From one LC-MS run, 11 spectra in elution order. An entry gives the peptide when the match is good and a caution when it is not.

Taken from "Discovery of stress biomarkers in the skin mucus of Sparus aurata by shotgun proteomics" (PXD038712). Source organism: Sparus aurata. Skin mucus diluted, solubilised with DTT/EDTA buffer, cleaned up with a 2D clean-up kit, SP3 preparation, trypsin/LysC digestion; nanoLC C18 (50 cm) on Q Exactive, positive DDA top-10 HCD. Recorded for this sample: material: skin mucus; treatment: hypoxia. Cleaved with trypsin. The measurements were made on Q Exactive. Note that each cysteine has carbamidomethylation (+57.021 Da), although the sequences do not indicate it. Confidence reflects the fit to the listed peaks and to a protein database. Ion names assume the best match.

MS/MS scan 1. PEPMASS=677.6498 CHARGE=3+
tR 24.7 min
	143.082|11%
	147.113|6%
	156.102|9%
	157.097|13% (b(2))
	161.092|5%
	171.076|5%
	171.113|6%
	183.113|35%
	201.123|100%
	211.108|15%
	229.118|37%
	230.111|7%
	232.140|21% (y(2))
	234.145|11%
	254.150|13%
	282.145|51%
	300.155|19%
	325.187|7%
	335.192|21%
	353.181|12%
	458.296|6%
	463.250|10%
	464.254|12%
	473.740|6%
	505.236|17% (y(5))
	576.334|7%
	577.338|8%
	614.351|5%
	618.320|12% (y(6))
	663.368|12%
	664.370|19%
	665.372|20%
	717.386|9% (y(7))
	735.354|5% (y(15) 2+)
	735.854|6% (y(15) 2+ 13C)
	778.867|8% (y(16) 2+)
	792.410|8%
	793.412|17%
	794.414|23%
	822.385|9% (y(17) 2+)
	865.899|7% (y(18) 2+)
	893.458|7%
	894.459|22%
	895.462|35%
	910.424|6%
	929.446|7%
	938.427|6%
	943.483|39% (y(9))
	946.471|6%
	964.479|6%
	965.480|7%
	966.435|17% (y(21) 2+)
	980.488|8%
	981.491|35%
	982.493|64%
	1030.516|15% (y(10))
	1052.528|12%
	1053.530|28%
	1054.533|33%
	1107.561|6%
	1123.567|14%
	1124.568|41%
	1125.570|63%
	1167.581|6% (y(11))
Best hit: VGGSSSSSGASHSPEVLGTDGR, probability 99%
Elemental formula: C80H131N27O35
Explained intensity: 17%

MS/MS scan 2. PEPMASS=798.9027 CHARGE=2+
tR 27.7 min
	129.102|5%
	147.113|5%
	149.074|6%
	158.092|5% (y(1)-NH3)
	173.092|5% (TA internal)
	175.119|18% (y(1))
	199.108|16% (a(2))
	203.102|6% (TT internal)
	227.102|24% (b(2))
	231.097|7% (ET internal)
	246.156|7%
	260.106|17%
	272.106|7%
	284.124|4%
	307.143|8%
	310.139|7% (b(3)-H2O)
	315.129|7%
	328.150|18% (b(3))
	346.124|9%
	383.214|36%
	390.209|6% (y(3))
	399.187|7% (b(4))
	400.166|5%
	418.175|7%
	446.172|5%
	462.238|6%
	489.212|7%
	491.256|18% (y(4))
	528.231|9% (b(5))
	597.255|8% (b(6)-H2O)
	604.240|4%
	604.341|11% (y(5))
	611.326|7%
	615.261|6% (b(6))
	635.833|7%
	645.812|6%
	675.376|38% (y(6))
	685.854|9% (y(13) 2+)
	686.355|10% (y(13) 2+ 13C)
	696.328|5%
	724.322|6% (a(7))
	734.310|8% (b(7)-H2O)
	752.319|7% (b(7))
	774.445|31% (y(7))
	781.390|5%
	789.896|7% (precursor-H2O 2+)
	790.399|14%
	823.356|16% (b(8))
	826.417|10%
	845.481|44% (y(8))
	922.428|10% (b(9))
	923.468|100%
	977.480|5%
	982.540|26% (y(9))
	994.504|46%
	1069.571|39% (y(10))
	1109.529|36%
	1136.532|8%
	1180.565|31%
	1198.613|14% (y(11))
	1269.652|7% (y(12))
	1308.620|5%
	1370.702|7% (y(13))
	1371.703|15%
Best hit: PETAESHAVALTTNR, probability 99%
Elemental formula: C66H109N21O25
Explained intensity: 50%

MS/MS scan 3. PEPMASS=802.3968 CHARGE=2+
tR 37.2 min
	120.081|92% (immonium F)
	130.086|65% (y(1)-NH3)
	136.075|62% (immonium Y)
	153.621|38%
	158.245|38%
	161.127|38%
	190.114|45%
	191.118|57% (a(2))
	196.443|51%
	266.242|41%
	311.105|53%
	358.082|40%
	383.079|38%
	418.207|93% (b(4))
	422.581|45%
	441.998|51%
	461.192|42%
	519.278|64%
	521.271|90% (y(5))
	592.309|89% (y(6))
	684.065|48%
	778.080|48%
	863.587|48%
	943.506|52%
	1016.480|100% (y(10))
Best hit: AFQAAVTAHDAPGYGK, probability 90%
Elemental formula: C72H106N20O22
Explained intensity: 45%

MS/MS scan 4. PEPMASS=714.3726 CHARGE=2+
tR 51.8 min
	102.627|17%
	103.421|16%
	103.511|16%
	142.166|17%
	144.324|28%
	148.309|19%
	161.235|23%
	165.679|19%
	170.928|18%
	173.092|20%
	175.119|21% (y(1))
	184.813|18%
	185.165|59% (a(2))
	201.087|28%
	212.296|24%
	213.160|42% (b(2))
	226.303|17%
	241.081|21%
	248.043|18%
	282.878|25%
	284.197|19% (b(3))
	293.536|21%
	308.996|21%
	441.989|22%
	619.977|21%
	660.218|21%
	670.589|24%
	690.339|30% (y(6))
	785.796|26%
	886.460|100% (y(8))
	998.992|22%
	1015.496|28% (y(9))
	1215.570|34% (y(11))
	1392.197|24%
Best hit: LVAEEPVTDVEAR, probability 99%
Elemental formula: C61H102N16O23
Explained intensity: 38%

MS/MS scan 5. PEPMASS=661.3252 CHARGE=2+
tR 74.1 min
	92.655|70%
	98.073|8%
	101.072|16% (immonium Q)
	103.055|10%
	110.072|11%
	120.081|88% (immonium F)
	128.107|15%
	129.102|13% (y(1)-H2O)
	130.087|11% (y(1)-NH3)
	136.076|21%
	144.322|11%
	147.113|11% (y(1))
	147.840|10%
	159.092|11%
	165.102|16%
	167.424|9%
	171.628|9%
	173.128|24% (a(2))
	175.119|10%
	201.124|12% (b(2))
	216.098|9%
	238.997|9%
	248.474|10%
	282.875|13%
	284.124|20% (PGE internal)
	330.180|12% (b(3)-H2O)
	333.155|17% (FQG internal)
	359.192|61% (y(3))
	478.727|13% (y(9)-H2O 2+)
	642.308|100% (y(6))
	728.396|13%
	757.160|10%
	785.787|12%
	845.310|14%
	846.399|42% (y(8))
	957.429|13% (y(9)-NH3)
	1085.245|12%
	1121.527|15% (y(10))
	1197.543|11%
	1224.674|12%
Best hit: VTFQGFPGEPDK, probability 90%
Elemental formula: C61H88N14O19
Explained intensity: 58%

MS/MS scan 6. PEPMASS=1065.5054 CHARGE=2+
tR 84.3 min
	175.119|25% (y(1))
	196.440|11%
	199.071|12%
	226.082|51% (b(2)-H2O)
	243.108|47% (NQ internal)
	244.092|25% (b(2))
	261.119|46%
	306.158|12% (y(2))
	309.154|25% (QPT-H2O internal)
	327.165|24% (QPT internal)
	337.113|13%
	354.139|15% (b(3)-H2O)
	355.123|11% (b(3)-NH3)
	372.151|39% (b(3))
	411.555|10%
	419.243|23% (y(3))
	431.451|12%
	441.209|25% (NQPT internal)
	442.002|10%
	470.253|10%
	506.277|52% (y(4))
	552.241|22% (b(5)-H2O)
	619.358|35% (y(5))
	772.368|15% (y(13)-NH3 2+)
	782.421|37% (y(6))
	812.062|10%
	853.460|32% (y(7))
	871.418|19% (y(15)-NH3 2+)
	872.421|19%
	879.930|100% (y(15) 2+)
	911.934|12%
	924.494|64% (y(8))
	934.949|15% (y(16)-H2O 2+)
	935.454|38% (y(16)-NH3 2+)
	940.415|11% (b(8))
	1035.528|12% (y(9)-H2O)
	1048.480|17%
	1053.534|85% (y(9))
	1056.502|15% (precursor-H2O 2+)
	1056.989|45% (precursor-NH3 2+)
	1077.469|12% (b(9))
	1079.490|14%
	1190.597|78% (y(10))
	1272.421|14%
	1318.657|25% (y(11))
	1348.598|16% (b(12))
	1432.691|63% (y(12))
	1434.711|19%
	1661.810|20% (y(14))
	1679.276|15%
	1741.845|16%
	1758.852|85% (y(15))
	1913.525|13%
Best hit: (ac)-SNQPTQNQHEAAYLSLMR, probability 99%
Elemental formula: C89H140N28O31S
Explained intensity: 82%

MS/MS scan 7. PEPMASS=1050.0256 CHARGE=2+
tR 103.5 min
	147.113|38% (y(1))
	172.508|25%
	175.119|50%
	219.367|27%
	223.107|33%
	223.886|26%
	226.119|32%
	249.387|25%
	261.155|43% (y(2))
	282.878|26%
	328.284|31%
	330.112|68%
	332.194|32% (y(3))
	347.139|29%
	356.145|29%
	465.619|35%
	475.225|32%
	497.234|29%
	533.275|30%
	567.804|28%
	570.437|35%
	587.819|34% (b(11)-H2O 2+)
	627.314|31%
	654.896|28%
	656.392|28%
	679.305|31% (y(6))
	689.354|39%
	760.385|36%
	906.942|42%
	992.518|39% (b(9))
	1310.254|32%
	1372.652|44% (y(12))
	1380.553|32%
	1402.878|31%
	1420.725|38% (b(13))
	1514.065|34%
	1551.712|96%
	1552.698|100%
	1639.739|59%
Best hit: LSLQDAVHQSIIDESMANK, probability 90%
Elemental formula: C88H147N25O32S
Explained intensity: 20%

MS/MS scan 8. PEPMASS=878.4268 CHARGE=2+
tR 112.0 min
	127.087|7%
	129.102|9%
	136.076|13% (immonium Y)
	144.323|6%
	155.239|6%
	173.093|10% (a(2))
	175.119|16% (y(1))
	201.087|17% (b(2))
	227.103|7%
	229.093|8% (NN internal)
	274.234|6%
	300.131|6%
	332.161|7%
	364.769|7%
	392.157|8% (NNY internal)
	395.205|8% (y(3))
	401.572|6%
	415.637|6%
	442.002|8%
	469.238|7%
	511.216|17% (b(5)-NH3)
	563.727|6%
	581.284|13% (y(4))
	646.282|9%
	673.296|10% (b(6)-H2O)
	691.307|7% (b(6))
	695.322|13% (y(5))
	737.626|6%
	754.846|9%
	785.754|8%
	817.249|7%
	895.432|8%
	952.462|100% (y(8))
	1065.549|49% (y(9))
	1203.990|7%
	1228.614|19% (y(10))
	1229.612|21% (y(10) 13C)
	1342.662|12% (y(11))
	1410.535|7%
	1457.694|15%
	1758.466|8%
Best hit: EAVNNYIGSLNWGYR, probability 99%
Elemental formula: C79H114N22O24
Explained intensity: 66%

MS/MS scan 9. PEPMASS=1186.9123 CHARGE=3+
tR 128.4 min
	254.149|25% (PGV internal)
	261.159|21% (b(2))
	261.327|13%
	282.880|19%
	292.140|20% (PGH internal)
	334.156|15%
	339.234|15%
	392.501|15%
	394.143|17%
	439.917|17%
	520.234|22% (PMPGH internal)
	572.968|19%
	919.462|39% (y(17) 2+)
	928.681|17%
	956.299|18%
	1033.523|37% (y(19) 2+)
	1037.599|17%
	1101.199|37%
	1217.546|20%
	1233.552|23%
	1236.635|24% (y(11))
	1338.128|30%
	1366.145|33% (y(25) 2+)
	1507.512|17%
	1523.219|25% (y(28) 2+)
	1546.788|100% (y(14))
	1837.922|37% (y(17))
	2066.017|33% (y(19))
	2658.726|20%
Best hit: IFPGVNAEGYNMSIPMPGHPVNFSQATLSQAQR, probability 60%

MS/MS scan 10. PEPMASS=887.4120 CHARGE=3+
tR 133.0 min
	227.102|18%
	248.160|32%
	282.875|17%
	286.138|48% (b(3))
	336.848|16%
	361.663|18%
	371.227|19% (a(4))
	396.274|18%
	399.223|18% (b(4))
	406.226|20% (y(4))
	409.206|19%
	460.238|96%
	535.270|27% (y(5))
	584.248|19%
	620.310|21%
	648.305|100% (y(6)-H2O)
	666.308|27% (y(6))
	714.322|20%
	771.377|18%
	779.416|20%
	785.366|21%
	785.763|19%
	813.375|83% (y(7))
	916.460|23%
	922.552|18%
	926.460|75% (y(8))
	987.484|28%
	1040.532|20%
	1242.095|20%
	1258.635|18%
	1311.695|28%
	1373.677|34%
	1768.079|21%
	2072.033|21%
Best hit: AVDLQEAQTYADDNSLLFMETSAK, probability 90%
Elemental formula: C114H178N28O43S
Explained intensity: 41%

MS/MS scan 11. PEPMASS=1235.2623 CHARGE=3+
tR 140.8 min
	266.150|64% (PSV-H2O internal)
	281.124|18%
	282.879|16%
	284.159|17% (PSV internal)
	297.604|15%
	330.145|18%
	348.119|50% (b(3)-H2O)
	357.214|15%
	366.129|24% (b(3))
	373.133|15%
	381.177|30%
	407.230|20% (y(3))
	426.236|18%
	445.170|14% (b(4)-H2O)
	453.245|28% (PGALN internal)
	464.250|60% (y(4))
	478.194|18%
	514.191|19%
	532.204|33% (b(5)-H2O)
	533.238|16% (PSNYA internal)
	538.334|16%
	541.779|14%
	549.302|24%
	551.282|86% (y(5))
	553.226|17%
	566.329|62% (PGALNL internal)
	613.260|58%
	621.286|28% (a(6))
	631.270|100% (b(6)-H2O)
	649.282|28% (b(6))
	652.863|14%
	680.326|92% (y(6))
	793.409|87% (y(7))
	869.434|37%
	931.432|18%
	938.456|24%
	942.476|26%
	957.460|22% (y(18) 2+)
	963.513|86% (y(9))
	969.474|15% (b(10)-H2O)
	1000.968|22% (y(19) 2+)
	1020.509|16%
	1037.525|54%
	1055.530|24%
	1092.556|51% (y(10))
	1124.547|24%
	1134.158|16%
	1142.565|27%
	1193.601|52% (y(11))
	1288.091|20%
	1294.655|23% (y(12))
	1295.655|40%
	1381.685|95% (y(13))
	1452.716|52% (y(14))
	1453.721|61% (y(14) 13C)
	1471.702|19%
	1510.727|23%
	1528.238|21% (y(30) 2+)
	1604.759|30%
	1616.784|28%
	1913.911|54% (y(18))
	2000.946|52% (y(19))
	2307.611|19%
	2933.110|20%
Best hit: DSYPSVPGALNLSESSVSPSNYASTTEGIIESGPYK, probability 90%
Elemental formula: C161H247N39O61
Explained intensity: 64%